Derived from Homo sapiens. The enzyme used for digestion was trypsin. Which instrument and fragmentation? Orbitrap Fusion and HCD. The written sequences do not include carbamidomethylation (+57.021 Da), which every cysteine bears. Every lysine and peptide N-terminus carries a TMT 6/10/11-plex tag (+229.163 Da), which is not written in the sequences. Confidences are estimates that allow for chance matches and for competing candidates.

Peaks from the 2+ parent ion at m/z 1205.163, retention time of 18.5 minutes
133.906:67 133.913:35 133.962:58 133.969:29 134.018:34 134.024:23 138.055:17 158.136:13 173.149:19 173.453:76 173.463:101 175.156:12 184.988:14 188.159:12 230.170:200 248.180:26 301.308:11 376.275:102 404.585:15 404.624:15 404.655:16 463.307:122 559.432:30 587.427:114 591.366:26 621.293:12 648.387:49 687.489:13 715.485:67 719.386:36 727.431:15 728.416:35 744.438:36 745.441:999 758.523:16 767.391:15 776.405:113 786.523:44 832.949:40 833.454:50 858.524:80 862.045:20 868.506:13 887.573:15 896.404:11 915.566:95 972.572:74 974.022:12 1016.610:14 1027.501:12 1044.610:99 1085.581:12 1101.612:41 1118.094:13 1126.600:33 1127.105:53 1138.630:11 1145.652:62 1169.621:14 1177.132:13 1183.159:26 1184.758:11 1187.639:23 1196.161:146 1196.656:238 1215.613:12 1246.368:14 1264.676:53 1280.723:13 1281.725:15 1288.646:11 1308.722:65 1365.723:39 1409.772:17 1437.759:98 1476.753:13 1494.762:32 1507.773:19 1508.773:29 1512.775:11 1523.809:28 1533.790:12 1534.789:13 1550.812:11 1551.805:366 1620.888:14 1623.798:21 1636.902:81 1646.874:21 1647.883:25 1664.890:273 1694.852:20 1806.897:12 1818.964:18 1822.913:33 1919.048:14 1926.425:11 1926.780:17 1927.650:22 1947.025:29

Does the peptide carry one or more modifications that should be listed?
Negative.

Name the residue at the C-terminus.
Lysine, written K.

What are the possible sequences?
KQAEETYENIPGQSK 0.99

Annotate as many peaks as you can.
230.170 intact tag; 376.275 y1; 463.307 y2; 559.432 a1; 587.427 b1; 591.366 y3; 648.387 y4; 687.489 a2; 715.485 b2; 719.386 b8 2+; 727.431 y5-H2O; 728.416 y5-NH3; 745.441 y5; 758.523 a3; 776.405 b9 2+; 786.523 b3; 832.949 b10 2+; 833.454 b10 2+ iso1; 858.524 y6; 887.573 a4; 915.566 b4; 972.572 y7; 974.022 b13 2+; 1016.610 a5; 1044.610 b5; 1101.612 y8; 1145.652 b6; 1196.161 precursor-H2O 2+; 1196.656 precursor-NH3 2+; 1264.676 y9; 1280.723 a7; 1281.725 a7 iso1; 1308.722 b7; 1365.723 y10; 1409.772 a8; 1437.759 b8; 1476.753 y11-H2O; 1494.762 y11; 1523.809 a9; 1533.790 b9-H2O; 1534.789 b9-NH3; 1551.805 b9; 1623.798 y12; 1636.902 a10; 1646.874 b10-H2O; 1647.883 b10-H2O iso1; 1664.890 b10; 1694.852 y13; 1818.964 b12; 1822.913 y14; 1947.025 b13

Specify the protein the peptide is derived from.
Importin-5 (IPO5, O00410), residues 27 to 41.

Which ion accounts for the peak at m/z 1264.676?
Assignment for m/z 1264.676: y9, i.e. the last 9 residues (YENIPGQSK), charge 1+.

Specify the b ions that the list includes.
b1, b2, b3, b4, b5, b6, b7, b8, b9, b10, b12 and b13.

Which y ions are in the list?
y1, y2, y3, y4, y5, y6, y7, y8, y9, y10, y11, y12, y13 and y14.